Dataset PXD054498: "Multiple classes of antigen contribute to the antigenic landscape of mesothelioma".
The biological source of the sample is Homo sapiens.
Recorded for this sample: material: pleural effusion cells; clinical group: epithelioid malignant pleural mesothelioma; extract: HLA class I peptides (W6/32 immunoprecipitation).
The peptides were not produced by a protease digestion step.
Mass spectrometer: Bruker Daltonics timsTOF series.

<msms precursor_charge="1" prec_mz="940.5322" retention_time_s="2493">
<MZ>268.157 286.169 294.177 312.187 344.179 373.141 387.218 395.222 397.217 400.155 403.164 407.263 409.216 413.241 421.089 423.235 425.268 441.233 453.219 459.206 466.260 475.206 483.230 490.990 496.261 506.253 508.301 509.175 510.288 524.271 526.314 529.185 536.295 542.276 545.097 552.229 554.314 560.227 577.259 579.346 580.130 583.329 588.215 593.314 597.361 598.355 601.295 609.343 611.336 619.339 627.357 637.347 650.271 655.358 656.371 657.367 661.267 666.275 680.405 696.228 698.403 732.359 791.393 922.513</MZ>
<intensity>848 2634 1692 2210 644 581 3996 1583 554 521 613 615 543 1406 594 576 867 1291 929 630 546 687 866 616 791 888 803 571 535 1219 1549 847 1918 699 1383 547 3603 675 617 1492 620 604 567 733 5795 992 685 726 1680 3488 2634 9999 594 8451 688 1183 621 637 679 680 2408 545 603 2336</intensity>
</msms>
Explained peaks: 286.169 is y3, 387.218 is y4, 597.361 is y6, 698.403 is y7, 344.179 is b3, 441.233 is b4, 554.314 is b5, 655.358 is b6, 579.346 is y6-H2O, 680.405 is y7-H2O, 536.295 is b5-H2O, 637.347 is b6-H2O, 413.241 is a4, 526.314 is a5, 627.357 is a6, 922.513 is precursor-H2O, 294.177 is internal TPL-H2O, 312.187 is internal TPL, 466.260 is internal PLTPG, 598.355 is y6 iso1, 656.371 is b6 iso1
Sequence: LETPLTPGL
How sure: confident
Elemental formula: C43H73N9O14; Theoretical neutral mass: 939.5277 Da; Error: -2.9 ppm; Intensity explained: 62%; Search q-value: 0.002; Protein match: Butyrophilin subfamily 3 member A3 (BTN3A3, O00478); Organism: Homo sapiens; Residues the ladder does not order: L1-E2, P7-L9